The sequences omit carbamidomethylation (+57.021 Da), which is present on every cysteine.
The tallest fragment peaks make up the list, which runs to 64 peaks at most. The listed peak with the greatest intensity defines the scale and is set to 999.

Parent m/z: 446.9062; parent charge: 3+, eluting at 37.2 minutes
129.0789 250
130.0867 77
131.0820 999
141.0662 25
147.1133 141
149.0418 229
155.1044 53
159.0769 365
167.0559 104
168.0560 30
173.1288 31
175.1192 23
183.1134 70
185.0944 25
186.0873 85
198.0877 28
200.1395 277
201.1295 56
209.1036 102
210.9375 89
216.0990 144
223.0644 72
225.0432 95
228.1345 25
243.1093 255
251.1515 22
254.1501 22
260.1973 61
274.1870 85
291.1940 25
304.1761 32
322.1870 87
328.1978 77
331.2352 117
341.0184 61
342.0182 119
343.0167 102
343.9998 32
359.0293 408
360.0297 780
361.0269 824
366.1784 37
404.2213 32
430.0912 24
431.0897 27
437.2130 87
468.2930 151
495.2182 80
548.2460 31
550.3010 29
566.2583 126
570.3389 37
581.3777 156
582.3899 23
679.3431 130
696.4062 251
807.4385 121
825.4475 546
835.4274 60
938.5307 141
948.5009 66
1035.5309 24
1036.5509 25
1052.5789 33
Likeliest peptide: SAGANIEDIHALK
Confidence in the match: high, 99%
Formula: C57H95N17O20 | Calculated mass: 1337.6939 Da | Explained intensity: 45% | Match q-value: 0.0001 | From protein: RfbE, O-antigen export system ATP-binding protein RfbE (rfbE, Q57EK6) | Location: 38-50 | Organism: Brucella abortus | Measured neutral mass: 1337.697 Da
Labelled peaks:
129.0789 250 ?
130.0867 77 y1-NH3
131.0820 999 a2
141.0662 25 b2-H2O
147.1133 141 y1
149.0418 229 ?
155.1044 53 ?
159.0769 365 b2
167.0559 104 ?
168.0560 30 ?
173.1288 31 ?
175.1192 23 ?
183.1134 70 ?
185.0944 25 ?
186.0873 85 ?
198.0877 28 b3-H2O
200.1395 277 ?
201.1295 56 ?
209.1036 102 ?
210.9375 89 ?
216.0990 144 b3
223.0644 72 ?
225.0432 95 ?
228.1345 25 ?
243.1093 255 internal GAN
251.1515 22 ?
254.1501 22 ?
260.1973 61 y2
274.1870 85 ?
291.1940 25 y5++
304.1761 32 ?
322.1870 87 internal IHA
328.1978 77 ?
331.2352 117 y3
341.0184 61 ?
342.0182 119 ?
343.0167 102 ?
343.9998 32 ?
359.0293 408 ?
360.0297 780 ?
361.0269 824 ?
366.1784 37 internal DIH
404.2213 32 y7-H2O++
430.0912 24 ?
431.0897 27 ?
437.2130 87 internal DIHA
468.2930 151 y4
495.2182 80 internal EDIH
548.2460 31 ?
550.3010 29 ?
566.2583 126 ?
570.3389 37 ?
581.3777 156 y5
582.3899 23 ?
679.3431 130 ?
696.4062 251 y6
807.4385 121 y7-H2O
825.4475 546 y7
835.4274 60 ?
938.5307 141 y8
948.5009 66 ?
1035.5309 24 ?
1036.5509 25 ?
1052.5789 33 y9

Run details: The sample material stems from Brucella abortus. Sample details: strain: 104-M; material: cells. Proteins were cut into peptides with trypsin. Acquisition instrument: Q Exactive.